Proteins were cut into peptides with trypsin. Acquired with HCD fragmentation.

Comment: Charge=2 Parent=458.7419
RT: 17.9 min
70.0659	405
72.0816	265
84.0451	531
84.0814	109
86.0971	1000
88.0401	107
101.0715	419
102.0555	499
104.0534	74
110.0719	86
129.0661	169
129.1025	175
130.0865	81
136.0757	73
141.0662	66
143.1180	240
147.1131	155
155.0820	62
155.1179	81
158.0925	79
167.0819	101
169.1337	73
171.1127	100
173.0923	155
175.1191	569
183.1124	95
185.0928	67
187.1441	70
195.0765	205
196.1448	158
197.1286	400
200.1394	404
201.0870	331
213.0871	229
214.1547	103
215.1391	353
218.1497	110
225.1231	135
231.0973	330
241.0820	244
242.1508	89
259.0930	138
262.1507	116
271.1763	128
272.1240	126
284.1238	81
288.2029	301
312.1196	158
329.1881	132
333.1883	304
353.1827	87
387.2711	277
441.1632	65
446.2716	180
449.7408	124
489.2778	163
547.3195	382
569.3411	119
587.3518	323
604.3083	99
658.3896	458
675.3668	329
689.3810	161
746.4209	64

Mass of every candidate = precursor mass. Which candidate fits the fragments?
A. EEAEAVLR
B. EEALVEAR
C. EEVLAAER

Candidate A, EEAEAVLR. Matched b and y ions: 6 for A, 4 for B and 3 for C.

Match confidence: 0.99
Peak identities:
175.1191  y1
288.2029  y2
387.2711  y3
587.3518  y5
658.3896  y6
259.0930  b2
158.0925  y1-NH3
271.1763  y2-NH3
569.3411  y5-H2O
241.0820  b2-H2O
312.1196  b3-H2O
441.1632  b4-H2O
102.0555  a1
231.0973  a2
272.1240  internal AEA
72.0816  V immonium
84.0451  E-H2O immonium
86.0971  L/I immonium